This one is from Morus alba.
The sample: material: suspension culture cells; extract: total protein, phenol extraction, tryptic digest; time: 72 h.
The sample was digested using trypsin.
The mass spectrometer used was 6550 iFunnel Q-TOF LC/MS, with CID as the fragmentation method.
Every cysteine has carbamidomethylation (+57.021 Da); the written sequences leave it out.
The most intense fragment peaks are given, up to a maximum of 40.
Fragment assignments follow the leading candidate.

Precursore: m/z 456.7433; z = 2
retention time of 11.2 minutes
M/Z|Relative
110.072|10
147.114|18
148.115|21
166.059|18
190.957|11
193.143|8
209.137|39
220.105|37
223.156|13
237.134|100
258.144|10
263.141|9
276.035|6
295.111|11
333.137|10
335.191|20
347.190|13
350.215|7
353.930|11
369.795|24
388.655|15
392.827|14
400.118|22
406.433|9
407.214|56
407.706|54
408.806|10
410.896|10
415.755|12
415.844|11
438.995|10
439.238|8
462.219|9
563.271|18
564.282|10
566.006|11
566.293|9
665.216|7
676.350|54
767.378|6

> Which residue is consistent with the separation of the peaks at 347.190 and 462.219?
A residue mass of 115.027, that of aspartate (D), matches the observed gap of 115.029.

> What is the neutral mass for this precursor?
Take the m/z, subtract 1.00728, multiply what remains by 2, and you get 911.472 Da.

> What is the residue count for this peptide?
Number of residues: 8.

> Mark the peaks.
y1+	147.11
y3+	347.19
y4+	462.22
y5+	563.27
y6+	676.35
y7++	407.21
b2+	237.13
b3+	350.22
b5+	566.29
y2-H2O+	258.14
a2+	209.14
immonium H	110.07

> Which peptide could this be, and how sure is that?
VHITDAEK
Conf.: firm

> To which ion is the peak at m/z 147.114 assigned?
That's y1+ at m/z 147.114, in other words the last residue (K), charge 1+.